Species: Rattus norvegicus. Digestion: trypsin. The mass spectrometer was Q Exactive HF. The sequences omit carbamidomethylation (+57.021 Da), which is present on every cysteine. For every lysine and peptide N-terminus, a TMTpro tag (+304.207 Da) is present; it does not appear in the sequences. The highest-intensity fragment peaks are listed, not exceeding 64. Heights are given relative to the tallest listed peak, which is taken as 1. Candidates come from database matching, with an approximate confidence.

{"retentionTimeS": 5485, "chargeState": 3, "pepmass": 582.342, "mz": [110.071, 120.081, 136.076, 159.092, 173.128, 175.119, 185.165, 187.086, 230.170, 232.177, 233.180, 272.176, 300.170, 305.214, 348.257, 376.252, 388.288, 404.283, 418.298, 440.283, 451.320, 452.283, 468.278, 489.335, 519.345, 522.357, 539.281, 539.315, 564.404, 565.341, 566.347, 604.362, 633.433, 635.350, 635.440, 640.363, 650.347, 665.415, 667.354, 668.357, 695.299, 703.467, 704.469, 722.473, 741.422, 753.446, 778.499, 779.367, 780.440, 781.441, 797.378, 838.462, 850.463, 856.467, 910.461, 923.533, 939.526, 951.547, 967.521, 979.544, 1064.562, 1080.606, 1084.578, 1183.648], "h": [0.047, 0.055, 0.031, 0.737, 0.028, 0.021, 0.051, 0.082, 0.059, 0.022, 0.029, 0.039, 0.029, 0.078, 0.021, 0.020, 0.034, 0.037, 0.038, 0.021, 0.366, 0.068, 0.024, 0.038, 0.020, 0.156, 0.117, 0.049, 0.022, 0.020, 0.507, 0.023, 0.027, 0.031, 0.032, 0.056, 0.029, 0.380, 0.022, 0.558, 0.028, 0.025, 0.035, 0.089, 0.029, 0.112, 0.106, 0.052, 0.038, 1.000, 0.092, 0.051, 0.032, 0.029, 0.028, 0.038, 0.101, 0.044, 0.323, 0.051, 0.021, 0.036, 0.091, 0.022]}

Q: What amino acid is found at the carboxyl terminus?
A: K (lysine).

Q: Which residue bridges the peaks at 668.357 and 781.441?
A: Observed difference: 113.084. Matching residue: leucine or isoleucine (L/I). Residue mass: 113.084.

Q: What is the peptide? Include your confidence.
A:
1. FSELWLVDK | 0.99

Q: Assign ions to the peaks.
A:
120.081 Imm-F
159.092 Imm-W
272.176 internal LW-28
300.170 internal LW
305.214 cleaved tag
451.320 y1
452.283 b1
539.315 b2
566.347 y2
640.363 a3
650.347 b3-18
665.415 y3
668.357 b3
753.446 a4
778.499 y4
781.441 b4
939.526 a5
967.521 b5
1080.606 b6

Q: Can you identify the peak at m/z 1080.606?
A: The peak at m/z 1080.606 belongs to b6, i.e. the first 6 residues (FSELWL), charge 1+.

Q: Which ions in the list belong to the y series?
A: y1, y2, y3 and y4.

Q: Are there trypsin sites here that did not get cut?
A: No, none.